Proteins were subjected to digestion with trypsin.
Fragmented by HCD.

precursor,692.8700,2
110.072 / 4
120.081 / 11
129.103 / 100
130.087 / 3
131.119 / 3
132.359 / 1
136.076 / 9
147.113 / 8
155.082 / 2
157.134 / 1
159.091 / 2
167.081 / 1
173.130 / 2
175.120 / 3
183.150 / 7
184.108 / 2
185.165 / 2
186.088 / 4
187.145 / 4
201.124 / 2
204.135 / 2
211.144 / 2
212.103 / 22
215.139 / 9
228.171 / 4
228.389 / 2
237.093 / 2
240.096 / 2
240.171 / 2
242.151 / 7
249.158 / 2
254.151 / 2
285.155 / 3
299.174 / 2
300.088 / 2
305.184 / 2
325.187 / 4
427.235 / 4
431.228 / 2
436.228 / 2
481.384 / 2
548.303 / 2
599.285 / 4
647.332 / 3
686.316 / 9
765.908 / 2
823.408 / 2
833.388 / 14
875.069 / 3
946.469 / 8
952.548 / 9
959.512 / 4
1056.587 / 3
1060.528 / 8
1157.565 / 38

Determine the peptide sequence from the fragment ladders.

Given a precursor m/z of 692.8700 and a charge of 2+, the neutral mass equals 1383.725 Da.

y ions: C-terminus first, starting mass water plus a proton (19.018):
y1 147.113: +128.095 = K
y3 305.184: +158.071 = a gap that fits A + S, or G + T (order open)
y4 436.228: +131.044 = M
y5 599.285: +163.057 = Y
y6 686.316: +87.031 = S
y7 833.388: +147.072 = F
y8 946.469: +113.081 = L/I
y9 1060.528: +114.059 = N
y10 1157.565: +97.037 = P
Remainder from the last y ion to MH+: 227.17 = a gap that fits K + V (order open)

These singly charged ions give only part of the sequence: <227.17>PNLFSYM<158.071>K. Read L as L or I.

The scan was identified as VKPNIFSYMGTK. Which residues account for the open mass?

227.17 = VK (calculated 227.163)
158.071 = GT (calculated 158.069)
The whole peptide comes to 1383.722 Da, against 1383.725 measured.

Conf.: 0.99
Marked peaks:
147.113: y1 +K
305.184: y3 +GT
436.228: y4 +M
599.285: y5 +Y
686.316: y6 +S
833.388: y7 +F
946.469: y8 +I
1060.528: y9 +N
1157.565: y10 +P
228.171: b2 +VK
129.103: y1-H2O
130.087: y1-NH3
211.144: b2-NH3
325.187: int. PNI
120.081: immonium F
136.076: immonium Y